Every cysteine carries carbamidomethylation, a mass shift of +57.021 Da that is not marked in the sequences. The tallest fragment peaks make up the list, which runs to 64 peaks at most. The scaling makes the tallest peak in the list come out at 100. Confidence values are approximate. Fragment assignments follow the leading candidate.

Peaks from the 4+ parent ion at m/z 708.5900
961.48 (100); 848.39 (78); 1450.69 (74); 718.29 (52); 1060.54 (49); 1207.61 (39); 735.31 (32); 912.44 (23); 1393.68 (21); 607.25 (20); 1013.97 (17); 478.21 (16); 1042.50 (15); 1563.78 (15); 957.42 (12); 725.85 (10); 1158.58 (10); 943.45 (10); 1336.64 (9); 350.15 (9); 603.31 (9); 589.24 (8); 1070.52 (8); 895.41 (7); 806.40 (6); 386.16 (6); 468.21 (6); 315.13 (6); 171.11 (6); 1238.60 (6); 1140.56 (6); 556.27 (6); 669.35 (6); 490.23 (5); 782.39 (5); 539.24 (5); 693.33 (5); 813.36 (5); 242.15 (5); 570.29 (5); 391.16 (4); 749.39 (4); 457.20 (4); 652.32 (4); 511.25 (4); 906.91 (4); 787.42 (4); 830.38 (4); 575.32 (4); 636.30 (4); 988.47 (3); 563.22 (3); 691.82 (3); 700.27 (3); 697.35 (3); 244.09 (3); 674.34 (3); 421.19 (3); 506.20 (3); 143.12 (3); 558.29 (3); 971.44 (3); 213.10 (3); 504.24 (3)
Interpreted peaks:
511.25 → y8++
603.31 → y10++
1563.78 → y14
782.39 → y14++
912.44 → y16++
386.16 → b4
1013.97 → b19++
1336.64 → y23-NH3++
Proposed peptide: AAENLSHWVMEAESAALSEFQIQNR
How sure: 0.90
Mods: none
Elemental formula: C122H187N35O41S
Error: -1.3 ppm
Cleavages seen: 6 of 24
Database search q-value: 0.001
From protein: Uncharacterized protein (PPAR00522_LOCUS13255, A0A7S0YID0)
Location: 72-96
Neutral mass: 2830.331 Da
Order not shown by the fragments: A1-N4, L5-V9, M10-E11, A12-A15, A16-L17, S18-E19, F20-R25

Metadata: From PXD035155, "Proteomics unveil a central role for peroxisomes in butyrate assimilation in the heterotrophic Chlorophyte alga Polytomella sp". The analysed material came from Polytomella sp. SAG 198.80. Experimental condition: strain: SAG 198.80; material: cells; medium: HAP medium with acetate (1 gC/L); time: exponential growth phase. Proteolytic enzyme: trypsin. These spectra were measured on Q Exactive HF.